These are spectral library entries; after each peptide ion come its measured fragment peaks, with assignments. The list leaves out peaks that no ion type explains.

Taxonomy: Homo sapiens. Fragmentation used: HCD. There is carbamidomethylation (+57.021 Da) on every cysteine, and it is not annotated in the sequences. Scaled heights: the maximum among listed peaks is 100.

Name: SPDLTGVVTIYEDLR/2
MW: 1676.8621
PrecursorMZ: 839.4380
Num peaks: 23
157.0974 14 a2
185.0927 12 b2
213.0863 29 internal PD
282.1094 7 b3-18
288.2035 45 y2
300.1190 76 b3
385.2058 28 a4
413.2029 26 b4
514.2507 16 b5
553.2610 8 b6-18
571.2735 8 b6
642.3456 18 a7
652.3257 16 b7-18
670.3400 13 b7
695.3290 25 y5
808.4221 8 y6
909.4680 52 y7
1008.5321 83 y8
1107.6016 20 y9
1164.6267 100 y10
1265.6788 98 y11
1378.7622 8 y12
1493.7739 14 y13
Reliability: very strong

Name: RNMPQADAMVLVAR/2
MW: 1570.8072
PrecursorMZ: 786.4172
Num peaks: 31
157.1096 17 y1-18
158.0932 8 y1-17
175.1201 46 y1
229.1311 13 y2-17
246.1572 8 y2
254.1263 14 b2-17
271.1528 8 b2
328.1998 10 y3-17
374.1982 12 a3
402.1917 16 b3
442.7059 8 b8^2+
508.2294 10 b9^2+
557.7650 12 b10^2+
585.8211 8 y11^2+
759.4571 62 y7
777.4109 9 prec-18^2+
777.9022 100 prec-17^2+
796.3403 9 b7-17
813.3712 61 b7
874.4852 7 y8
884.4152 13 b8
1015.4479 22 b9
1114.5208 19 b10
1170.6338 23 y11
1227.6023 18 b11
1301.6725 10 y12
1326.6632 9 b12
1397.7236 12 b13
1398.7045 16 y13-17
1415.7273 13 y13
1416.7262 14 y13 M+1
Reliability: very strong

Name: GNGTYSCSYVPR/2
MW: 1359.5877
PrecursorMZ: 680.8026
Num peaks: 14
136.0762 61 Y immonium
172.0722 31 b2
175.1199 33 y1
212.0668 10 b3-17
255.1451 13 y2-17
272.1727 85 y2
312.1319 11 b4-18
371.2390 9 y3
534.3055 11 y4
621.3364 30 y5
781.3608 53 y6
868.3989 100 y7
1031.4576 75 y8
1189.5238 11 y10
Reliability: very strong

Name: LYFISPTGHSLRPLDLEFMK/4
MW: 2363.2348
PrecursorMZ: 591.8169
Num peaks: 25
120.0815 60 F immonium
129.1029 9 y1-18
136.0762 98 Y immonium
147.1134 13 y1
201.1243 8 internal IS
233.1656 68 internal FI-28
249.1606 94 a2
261.1607 23 internal FI
277.1558 36 b2
278.1549 16 y2
283.1451 23 internal YF-28
311.1398 15 internal YF
348.1940 9 internal FIS
425.2247 13 y3
580.9773 51 y15^3+
609.9875 66 y16^3+
667.3498 14 y5
743.4022 8 y12^2+
771.9103 21 y13^2+
822.4360 22 b7
870.9620 67 y15^2+
905.9718 11 y16-17^2+
914.4778 100 y16^2+
971.0206 15 y17^2+
971.5182 26 y17^2+ M+1
Reliability: very strong